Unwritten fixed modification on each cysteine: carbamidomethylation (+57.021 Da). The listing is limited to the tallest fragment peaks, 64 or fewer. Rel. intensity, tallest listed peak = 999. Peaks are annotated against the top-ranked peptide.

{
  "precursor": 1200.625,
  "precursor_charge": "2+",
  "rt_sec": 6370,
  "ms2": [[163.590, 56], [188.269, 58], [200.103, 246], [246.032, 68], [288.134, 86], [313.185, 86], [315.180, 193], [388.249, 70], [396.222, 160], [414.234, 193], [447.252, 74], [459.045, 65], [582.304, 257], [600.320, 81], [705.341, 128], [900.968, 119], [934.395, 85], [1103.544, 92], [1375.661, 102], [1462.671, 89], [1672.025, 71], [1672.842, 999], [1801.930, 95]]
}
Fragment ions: 447.252 y4 | 705.341 y6 +EE | 934.395 y8 +ND | 1375.661 y12 | 1672.842 y15 +PIS | 900.968 y16^2 +K | 200.103 b2 +AQ | 313.185 b3 +I | 414.234 b4 +T | 600.320 b5 +W | 396.222 b4-H2O | 582.304 b5-H2O | 288.134 int(TW) | 315.180 int(WK)
Candidates, best first:
1) AQITWKPISTVQINDEETAQK (90%)
Backbone bonds with an ion: 9 of 20; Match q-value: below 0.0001; Stretches of unproven order: A1-Q2, P7-S9, T10-I13, N14-D15, T18-K21

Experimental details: Sample species: Aquifex aeolicus. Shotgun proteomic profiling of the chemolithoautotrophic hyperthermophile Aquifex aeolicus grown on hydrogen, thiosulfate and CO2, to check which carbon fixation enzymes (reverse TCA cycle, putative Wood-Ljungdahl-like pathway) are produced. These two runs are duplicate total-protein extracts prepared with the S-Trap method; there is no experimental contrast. Conditions of this sample: strain: VF5; material: cells; medium: SME mineral medium with thiosulfate under H2/CO2; time: late exponential phase; extract: total protein extract (5% SDS), S-Trap digestion. Enzyme: trypsin. Instrument and fragmentation method: Q Exactive, HCD.